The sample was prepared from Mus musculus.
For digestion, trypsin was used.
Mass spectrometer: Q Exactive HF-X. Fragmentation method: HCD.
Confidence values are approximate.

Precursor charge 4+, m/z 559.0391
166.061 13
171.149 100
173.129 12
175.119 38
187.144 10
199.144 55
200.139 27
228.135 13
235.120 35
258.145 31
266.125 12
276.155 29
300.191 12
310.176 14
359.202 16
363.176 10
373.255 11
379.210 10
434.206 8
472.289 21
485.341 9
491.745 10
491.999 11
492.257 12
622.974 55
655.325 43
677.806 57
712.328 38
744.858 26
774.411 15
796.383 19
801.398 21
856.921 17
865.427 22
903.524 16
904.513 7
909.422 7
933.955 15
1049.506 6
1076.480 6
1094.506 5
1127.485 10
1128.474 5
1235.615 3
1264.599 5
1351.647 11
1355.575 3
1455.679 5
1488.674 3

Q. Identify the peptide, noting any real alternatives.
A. VVAPHQLHSEANERLFEEK
Est. probability: 0.99

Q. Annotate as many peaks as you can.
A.
171.149 a_2
199.144 b_2
235.120 internal-PH
258.145 y_2-H2O
266.125 internal-HQ
276.155 y_2
363.176 internal-PHQ
379.210 internal-HQL
491.745 y_16 4+
491.999 y_16 4+ iso1
622.974 y_15 3+
655.325 y_16 3+
744.858 y_12 2+
801.398 y_13 2+
856.921 y_14-NH3 2+
865.427 y_14 2+
933.955 y_15 2+
1351.647 y_11